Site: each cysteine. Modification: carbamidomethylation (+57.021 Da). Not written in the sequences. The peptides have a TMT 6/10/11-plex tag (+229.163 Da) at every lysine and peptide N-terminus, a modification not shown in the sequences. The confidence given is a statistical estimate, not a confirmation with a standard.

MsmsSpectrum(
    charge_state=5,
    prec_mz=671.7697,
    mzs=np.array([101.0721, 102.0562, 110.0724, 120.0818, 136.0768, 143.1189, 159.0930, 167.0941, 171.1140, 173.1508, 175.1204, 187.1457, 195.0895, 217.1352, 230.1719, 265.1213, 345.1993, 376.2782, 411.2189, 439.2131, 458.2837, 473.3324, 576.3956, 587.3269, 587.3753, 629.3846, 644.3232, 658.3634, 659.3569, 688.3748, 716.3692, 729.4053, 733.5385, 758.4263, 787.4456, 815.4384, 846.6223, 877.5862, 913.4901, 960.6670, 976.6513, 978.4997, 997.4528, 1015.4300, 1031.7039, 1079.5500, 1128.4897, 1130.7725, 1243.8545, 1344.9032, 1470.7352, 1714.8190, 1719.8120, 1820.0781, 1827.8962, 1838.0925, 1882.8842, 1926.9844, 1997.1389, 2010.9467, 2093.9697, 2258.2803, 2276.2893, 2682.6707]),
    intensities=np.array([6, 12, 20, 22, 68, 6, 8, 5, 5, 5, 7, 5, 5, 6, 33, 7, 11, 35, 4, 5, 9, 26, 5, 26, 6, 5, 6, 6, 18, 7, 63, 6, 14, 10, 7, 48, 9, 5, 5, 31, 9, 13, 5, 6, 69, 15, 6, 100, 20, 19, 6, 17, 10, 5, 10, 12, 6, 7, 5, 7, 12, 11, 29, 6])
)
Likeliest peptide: DIEEVYTPFGHSDYQTIVANIKK
Reliability: secure
Formula: C145[13C]12H243N32[15N]3O45 | Calculated mass: 3353.8116 Da | Error: +0.2 ppm | Intensity explained: 79% | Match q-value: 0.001 | Observed mass: 3353.812 Da | Residues the ladder does not order: P8-H11, S12-D13
Peak labels: {"Imm-Q": 101.0721, "Imm-E": 102.0562, "Imm-H": 110.0724, "Imm-F": 120.0818, "Imm-Y": 136.0768, "int(VA-CO)": 143.1189, "int(GH-CO)": 167.0941, "int(VA)": 171.1140, "int(GH)": 195.0895, "whole tag": 230.1719, "int(YT)": 265.1213, "b1": 345.1993, "y1": 376.2782, "int(PFGH)": 439.2131, "b2": 458.2837, "b3": 587.3269, "a4": 688.3748, "b4": 716.3692, "y2": 733.5385, "a5": 787.4456, "b5": 815.4384, "y3": 846.6223, "y4": 960.6670, "b6": 978.4997, "b15-NH3(2+)": 997.4528, "y5": 1031.7039, "b7": 1079.5500, "y6": 1130.7725, "y7": 1243.8545, "y8": 1344.9032, "b13": 1719.8120, "y12-H2O": 1820.0781, "y12": 1838.0925, "b14": 1882.8842, "b15": 2010.9467, "b16-H2O": 2093.9697, "y16-H2O": 2258.2803, "y16": 2276.2893}

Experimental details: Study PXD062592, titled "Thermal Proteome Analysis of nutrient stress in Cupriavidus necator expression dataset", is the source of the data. Sample from Cupriavidus necator H16. Protein digestion was performed with trypsin. What were the spectra measured on? Q Exactive. Processing: isotope clusters collapsed and converted to charge 1; other peaks left as measured.